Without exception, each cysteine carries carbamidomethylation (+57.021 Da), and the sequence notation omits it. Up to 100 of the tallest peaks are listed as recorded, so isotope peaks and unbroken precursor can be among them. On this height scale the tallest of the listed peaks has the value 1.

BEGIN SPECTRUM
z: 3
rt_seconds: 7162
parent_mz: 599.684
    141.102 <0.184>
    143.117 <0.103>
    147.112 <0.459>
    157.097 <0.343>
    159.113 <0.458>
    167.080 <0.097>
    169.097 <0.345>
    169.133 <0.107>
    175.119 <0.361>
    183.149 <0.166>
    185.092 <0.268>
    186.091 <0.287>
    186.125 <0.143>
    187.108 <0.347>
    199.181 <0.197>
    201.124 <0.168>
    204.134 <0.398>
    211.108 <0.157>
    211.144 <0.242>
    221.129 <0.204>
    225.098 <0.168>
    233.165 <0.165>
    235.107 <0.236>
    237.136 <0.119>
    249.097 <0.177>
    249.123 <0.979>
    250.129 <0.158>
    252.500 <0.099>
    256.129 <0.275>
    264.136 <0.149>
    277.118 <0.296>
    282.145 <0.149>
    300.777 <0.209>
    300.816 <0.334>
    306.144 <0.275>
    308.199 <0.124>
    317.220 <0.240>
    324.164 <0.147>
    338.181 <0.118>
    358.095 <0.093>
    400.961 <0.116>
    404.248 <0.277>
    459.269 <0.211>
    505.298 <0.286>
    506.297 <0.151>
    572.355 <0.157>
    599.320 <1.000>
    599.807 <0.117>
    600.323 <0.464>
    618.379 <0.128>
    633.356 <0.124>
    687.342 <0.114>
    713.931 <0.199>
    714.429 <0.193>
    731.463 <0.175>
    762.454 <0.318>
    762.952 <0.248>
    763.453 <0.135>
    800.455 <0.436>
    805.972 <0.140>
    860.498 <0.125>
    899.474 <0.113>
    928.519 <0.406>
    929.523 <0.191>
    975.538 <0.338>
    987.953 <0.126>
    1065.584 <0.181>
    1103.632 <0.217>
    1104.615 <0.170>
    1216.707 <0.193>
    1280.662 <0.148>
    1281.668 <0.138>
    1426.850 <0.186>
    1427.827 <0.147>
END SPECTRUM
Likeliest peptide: VSSPPLLKDELLTSLGK [0.99]
Modifications: none
Elemental formula: C81H141N19O26
Theoretical neutral mass: 1796.0295 Da
Bonds covered: 14 of 16
Neutral mass: 1796.030 Da
Fragment matches: 147.112: y1; 204.134: y2; 317.220: y3; 159.113: y3^2; 404.248: y4; 505.298: y5; 618.379: y6; 731.463: y7; 860.498: y8; 975.538: y9; 1103.632: y10; 1216.707: y11; 1426.850: y13; 713.931: y13^2; 762.454: y14^2; 805.972: y15^2; 187.108: b2; 186.125: y2-18; 169.097: b2-18; 256.129: b3-18; 264.136: int(SPP-18); 282.145: int(SPP); 308.199: int(PPL); 506.297: y5 iso1; 714.429: y13^2 iso1; 762.952: y14^2 iso1; 763.453: y14^2 iso2

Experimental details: Sample: Rattus norvegicus. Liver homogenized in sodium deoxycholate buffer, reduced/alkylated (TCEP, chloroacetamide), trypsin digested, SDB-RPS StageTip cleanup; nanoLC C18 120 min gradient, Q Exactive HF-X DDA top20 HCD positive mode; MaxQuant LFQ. Proteolysis: trypsin. Fragmentation type: HCD.